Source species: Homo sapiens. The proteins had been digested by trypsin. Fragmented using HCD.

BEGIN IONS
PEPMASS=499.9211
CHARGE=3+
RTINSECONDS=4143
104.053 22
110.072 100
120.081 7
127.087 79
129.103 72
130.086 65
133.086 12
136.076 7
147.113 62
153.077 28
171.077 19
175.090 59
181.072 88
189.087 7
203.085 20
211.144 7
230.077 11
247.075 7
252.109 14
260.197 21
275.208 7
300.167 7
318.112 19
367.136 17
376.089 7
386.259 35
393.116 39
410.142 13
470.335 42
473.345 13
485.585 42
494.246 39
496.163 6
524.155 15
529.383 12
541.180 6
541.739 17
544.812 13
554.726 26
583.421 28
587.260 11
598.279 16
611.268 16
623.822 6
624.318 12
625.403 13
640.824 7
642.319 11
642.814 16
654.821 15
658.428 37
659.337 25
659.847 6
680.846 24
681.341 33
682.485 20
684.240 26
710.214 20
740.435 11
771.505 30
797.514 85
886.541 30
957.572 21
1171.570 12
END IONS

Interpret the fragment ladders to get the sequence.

The neutral mass is 1496.741 Da for the 3+ precursor at m/z 499.9211.

From the C-terminus, the y series, with water plus one proton (19.018) as its origin:
y1 147.113: +128.095 = K
y2 260.197: +113.084 = L/I
y4 529.383: +269.186 = perhaps L/I + R (order unknown)
y5 658.428: +129.045 = E
y6 771.505: +113.077 = L/I
y7 886.541: +115.036 = D
y8 957.572: +71.031 = A
From the last y ion to the whole peptide (MH+): 540.18 = a gap, left open

Beginning at a proton (1.007), read the b ions from the N-terminus:
b1 181.072: +180.065 = H with the terminal +43.01
b3 410.142: +229.070 = perhaps D + N (order unknown)
b4 541.180: +131.038 = M

What the steps support is (carb)-H(229.070 Da)MADLE(269.186 Da)LK; they leave the rest open. Each L may be isoleucine.

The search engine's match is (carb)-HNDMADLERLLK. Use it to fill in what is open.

229.070 Da is ND, whose residues add up to 229.070.
269.186 Da is RL, whose residues add up to 269.185.
Its calculated mass is 1496.741 Da, and the precursor gives 1496.741.

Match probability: 99%
Peak annotations:
- immonium M, 104.053
- immonium H, 110.072
- y1-H2O, 129.103
- y1-NH3, 130.086
- y1, 147.113
- a1, 153.077
- int. MA-CO, 175.090
- b1, 181.072
- int. MA, 203.085
- int. ND, 230.077
- int. DM, 247.075
- y2, 260.197
- int. DMA, 318.112
- y6^2, 386.259
- b3-NH3, 393.116
- b3, 410.142
- parent-NH3^3, 494.246
- b4-NH3, 524.155
- y4, 529.383
- b4, 541.180
- y9^2, 544.812
- b9-NH3^2, 554.726
- b10-NH3^2, 611.268
- y5, 658.428
- y11^2, 659.337
- b6-NH3, 710.214
- y6, 771.505
- y7, 886.541
- y8, 957.572